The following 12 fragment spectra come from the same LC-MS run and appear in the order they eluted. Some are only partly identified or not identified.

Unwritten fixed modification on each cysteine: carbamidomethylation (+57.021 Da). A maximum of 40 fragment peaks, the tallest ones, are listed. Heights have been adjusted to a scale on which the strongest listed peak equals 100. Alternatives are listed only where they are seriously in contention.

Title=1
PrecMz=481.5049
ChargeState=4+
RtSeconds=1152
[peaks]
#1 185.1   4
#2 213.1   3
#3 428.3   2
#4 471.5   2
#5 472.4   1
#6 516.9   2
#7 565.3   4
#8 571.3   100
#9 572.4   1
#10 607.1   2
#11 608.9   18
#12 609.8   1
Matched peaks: 571.3 = y16+++ or y5-NH3; 608.9 = y17+++; 185.1 = a2; 213.1 = b2; 516.9 = y15+++
Possible sequences:
- VIYTGKEGKSSQGCPIAK: tentative

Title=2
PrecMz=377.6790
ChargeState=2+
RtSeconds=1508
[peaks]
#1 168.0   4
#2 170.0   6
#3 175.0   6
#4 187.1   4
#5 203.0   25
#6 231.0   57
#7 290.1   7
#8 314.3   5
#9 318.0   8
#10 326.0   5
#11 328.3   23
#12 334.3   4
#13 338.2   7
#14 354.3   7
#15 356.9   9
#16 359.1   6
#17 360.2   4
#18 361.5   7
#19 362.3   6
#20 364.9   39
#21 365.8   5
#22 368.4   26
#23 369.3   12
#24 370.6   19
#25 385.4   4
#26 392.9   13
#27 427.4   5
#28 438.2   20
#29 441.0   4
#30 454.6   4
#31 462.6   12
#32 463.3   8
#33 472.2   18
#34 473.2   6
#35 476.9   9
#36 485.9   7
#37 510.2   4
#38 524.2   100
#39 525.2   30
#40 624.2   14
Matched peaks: no ion series assigned
Possible sequences: unknown

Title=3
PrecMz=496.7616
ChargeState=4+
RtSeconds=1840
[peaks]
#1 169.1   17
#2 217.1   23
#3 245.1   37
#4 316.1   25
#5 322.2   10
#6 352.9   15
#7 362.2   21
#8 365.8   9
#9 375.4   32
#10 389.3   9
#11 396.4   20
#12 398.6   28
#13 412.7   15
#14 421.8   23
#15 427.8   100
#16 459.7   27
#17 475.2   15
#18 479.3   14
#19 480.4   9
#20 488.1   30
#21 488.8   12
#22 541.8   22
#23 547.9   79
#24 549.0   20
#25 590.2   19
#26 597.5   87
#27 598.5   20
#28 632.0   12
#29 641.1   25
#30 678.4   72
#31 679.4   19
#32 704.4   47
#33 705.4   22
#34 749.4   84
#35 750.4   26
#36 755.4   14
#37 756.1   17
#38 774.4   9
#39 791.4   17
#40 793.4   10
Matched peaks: 427.8 = b12+++; 597.5 = b11++; 547.9 = b10++; 678.4 = b6-NH3; 704.4 = y6; 641.1 = b12++; 705.4 = y6 M+1; 362.2 = y3; 396.4 = y7++; 679.4 = b6-NH3 M+1; 590.2 = y5; 791.4 = y7; 352.9 = y6++; 475.2 = y4; 755.4 = b14++; 632.0 = b12-H2O++; 365.8 = b10+++; 774.4 = y7-NH3
Possible sequences:
- GNKK(+42.01)KPGMPNVSNDLSQK: speculative
- GNK(+42.01)KKPGMPNVSNDLSQK: speculative
- GNKKK(+42.01)PGMPNVSNDLSQK: speculative
Source protein: Histone acetyltransferase p300 (EP300, Q09472)

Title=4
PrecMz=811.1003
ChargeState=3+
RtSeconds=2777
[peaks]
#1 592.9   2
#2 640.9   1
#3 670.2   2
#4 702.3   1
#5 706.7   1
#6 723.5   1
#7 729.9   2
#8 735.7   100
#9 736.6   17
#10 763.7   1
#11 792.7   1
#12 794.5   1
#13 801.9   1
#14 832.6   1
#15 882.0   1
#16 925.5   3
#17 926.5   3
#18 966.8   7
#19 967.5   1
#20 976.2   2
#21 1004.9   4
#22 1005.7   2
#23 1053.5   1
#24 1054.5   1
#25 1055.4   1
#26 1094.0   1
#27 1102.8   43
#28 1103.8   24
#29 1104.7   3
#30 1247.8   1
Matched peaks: 735.7 = y21+++; 1102.8 = y21++; 1004.9 = y19++; 925.5 = y9
Possible sequences:
- NIPVGSTVHNVEMKPGK(+42.01)GGQLAR: fair
- NIPVGSTVHNVEMK(+42.01)PGKGGQLAR: speculative

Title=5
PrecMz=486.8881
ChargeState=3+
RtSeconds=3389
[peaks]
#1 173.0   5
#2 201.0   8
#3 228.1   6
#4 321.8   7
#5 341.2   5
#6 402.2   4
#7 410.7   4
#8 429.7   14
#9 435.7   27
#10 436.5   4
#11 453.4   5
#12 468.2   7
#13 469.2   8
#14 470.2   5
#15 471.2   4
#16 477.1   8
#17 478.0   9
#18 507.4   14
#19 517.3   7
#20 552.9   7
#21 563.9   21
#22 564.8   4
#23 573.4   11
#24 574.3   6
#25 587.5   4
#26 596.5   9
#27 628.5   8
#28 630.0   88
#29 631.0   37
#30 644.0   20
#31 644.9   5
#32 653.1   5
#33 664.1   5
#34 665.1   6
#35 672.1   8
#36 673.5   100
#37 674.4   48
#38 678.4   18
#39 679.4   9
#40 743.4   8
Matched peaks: no ion series assigned
Possible sequences: unidentified

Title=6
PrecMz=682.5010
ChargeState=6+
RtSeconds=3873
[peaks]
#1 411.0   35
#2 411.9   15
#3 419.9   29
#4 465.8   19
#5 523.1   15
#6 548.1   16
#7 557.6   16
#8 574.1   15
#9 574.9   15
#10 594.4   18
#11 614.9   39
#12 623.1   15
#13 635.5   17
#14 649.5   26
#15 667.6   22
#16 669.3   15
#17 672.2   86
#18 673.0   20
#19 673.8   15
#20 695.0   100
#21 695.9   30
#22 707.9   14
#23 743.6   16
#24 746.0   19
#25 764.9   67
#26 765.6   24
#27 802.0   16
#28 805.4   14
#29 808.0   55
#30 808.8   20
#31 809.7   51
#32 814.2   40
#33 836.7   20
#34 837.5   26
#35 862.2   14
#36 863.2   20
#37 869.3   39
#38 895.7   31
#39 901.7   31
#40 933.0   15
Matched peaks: 695.0 = b12++; 764.9 = y19+++; 808.0 = y20+++; 869.3 = y22+++; 614.9 = b11++; 901.7 = y23+++; 419.9 = y7++; 746.0 = y18+++; 743.6 = b13++
Possible sequences:
- KLGYTTGHIWACPPSEGDDYIFHCHPPDQKIPKPK: good
PTMs: only the fixed ones; Molecular formula: C186H273N49O52S2; Bond coverage: 7 of 34; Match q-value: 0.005; Source protein: Histone acetyltransferase p300 (EP300, Q09472)

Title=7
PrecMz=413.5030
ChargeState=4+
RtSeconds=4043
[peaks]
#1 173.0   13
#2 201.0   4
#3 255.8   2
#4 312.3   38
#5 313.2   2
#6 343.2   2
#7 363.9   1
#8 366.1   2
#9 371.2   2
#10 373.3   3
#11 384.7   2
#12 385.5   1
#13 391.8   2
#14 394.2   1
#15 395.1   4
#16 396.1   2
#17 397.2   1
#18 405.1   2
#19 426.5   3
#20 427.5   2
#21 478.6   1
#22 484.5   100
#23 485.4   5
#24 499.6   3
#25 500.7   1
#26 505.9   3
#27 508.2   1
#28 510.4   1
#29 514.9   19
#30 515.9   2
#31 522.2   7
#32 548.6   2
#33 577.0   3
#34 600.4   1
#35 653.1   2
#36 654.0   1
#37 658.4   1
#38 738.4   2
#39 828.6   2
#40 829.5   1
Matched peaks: 484.5 = y12+++; 312.3 = y5++; 514.9 = b9++; 173.0 = a2; 522.2 = y13+++; 201.0 = b2; 426.5 = y7++; 505.9 = b9-H2O++; 373.3 = y3; 577.0 = y10++; 255.8 = y4++; 343.2 = a3; 371.2 = b3
Possible sequences:
- SLK(+42.01)KGPFIDLHLLK: fair
- SLKK(+42.01)GPFIDLHLLK: speculative

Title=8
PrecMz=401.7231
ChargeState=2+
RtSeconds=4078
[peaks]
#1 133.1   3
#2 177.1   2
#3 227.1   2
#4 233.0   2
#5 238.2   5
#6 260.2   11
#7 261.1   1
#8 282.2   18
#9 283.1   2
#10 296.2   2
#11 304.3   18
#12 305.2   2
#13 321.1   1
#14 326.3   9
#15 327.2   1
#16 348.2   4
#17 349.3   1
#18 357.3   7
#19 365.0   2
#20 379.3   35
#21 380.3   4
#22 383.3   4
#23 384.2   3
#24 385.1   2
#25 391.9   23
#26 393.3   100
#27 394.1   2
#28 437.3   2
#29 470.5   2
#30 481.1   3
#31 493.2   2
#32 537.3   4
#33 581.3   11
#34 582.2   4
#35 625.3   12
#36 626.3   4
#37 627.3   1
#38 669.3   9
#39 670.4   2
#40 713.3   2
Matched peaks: no ion series assigned
Possible sequences: unidentified

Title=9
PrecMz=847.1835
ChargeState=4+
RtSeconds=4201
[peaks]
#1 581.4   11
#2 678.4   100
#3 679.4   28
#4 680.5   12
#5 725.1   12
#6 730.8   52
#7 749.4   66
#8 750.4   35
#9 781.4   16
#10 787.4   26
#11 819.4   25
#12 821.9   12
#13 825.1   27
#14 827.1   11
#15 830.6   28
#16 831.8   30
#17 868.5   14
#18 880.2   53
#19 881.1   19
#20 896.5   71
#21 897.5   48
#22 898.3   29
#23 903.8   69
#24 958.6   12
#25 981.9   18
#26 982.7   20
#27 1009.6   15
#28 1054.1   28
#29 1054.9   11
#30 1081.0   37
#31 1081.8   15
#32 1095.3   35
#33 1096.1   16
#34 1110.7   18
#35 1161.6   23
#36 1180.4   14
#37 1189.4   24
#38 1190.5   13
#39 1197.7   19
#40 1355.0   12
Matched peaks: 678.4 = y5; 896.5 = y7; 903.8 = b24+++; 749.4 = y6; 880.2 = b23+++; 730.8 = b19+++; 897.5 = y7 M+1; 1081.0 = b28+++; 750.4 = y6 M+1; 1095.3 = b19++; 1054.1 = y27+++; 679.4 = y5 M+1; 1189.4 = b21++; 1197.7 = y10; 1110.7 = y9; 981.9 = b17++; 1009.6 = y8; 868.5 = b8; 1355.0 = b24++; 581.4 = y4
Possible sequences:
- LLGDDPKEEEKLESHLQNLSTLM(+15.99)APTYK(+42.01)K: good
PTMs: oxidation on M23 and acetylation on K28; Molecular formula: C148H241N37O51S; Bond coverage: 11 of 28; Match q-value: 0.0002; Source protein: Methylcytosine dioxygenase TET2 (TET2, Q6N021)

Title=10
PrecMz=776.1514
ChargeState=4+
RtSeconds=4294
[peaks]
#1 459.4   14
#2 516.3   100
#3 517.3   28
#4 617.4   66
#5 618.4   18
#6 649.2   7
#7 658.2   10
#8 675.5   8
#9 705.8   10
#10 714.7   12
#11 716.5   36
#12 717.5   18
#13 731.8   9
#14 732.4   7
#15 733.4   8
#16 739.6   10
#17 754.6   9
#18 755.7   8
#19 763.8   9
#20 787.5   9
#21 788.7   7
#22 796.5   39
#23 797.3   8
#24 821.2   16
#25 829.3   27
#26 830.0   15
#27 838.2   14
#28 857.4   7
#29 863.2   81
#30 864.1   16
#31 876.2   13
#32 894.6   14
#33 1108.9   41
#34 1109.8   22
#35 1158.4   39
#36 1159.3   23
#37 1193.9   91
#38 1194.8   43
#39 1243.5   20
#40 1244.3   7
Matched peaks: 516.3 = y4; 1193.9 = b22++; 863.2 = b24+++; 617.4 = y5; 1108.9 = b20++; 796.5 = b22+++; 1158.4 = b21++; 716.5 = y6; 517.3 = y4 M+1; 829.3 = b23+++ or b15-H2O++; 1243.5 = b23++; 618.4 = y5 M+1; 717.5 = y6 M+1; 459.4 = y3; 894.6 = b16++; 838.2 = b15++; 714.7 = y13++; 658.2 = y12++; 739.6 = b20+++; 787.5 = y7; 731.8 = b13++; 675.5 = b12++
Possible sequences:
- AEYTPHVDTGDYIIVLNADKVAVTGNK(+42.01)R: good
PTMs: acetylation on K27; Molecular formula: C137H217N37O45; Bond coverage: 10 of 27; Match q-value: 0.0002

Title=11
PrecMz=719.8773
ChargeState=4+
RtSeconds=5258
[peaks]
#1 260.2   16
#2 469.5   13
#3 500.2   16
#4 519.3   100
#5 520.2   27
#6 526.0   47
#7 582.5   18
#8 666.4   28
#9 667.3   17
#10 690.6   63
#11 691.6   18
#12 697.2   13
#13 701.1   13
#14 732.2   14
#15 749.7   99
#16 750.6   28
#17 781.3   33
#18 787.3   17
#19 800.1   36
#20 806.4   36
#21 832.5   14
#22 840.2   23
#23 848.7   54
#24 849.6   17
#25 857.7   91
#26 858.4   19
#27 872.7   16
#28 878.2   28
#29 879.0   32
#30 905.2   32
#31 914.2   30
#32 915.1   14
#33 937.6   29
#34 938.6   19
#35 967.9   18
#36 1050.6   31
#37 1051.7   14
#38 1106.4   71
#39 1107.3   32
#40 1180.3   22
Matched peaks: 519.3 = y4; 749.7 = y12++; 857.7 = y14++; 1106.4 = b19++; 690.6 = b12++; 526.0 = b9++; 800.1 = y13++; 781.3 = y6; 1050.6 = b9; 914.2 = y15++; 937.6 = b8; 666.4 = y5; 520.2 = y4 M+1; 938.6 = b8 M+1; 582.5 = b10++; 260.2 = y4++; 500.2 = y12+++; 1051.7 = b9 M+1; 701.1 = y11++; 469.5 = b8++
Possible sequences:
- LLDTPIK(+42.01)NLLDTPVKTQYDFPSCR: good
PTMs: acetylation on K7; Molecular formula: C129H206N32O40S; Bond coverage: 9 of 23; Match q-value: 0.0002; Source protein: Methylcytosine dioxygenase TET2 (TET2, Q6N021)

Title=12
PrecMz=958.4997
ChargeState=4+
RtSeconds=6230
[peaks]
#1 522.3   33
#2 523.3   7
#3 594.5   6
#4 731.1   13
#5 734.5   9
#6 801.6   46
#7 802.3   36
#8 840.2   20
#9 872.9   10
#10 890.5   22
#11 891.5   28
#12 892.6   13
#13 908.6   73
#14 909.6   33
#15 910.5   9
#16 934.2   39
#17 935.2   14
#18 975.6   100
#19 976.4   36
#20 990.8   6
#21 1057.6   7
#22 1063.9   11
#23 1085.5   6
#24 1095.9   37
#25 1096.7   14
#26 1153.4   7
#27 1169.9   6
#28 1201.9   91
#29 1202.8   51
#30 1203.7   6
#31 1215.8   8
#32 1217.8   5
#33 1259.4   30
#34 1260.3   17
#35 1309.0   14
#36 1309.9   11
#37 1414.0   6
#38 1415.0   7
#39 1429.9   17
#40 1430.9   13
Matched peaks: 975.6 = y26+++; 1201.9 = y21++; 908.6 = b10; 801.6 = y21+++; 934.2 = y16++; 1095.9 = y19++; 909.6 = b10 M+1; 1259.4 = y22++; 891.5 = b10-NH3; 890.5 = b10-H2O; 840.2 = y22+++; 1429.9 = b15; 1309.0 = y23++; 892.6 = b10-NH3 M+1; 1430.9 = b15 M+1; 731.1 = y19+++; 872.9 = y23+++; 1215.8 = b13; 1153.4 = y20++; 1414.0 = y25++; 1085.5 = b12-NH3; 990.8 = y17++; 594.5 = b7
Possible sequences:
- LIAGPAANSLPPIVDPDPLIPCDLM(+15.99)DGRDAFLTLAR: good
PTMs: oxidation on M25; Molecular formula: C170H276N44O52S2; Bond coverage: 10 of 35; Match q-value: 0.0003; Source protein: Histone acetyltransferase p300 (EP300, Q09472)

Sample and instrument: Protease used: trypsin. Acquired on LTQ Orbitrap Elite with CID. Expect fragment mass errors of up to 0.5 m/z.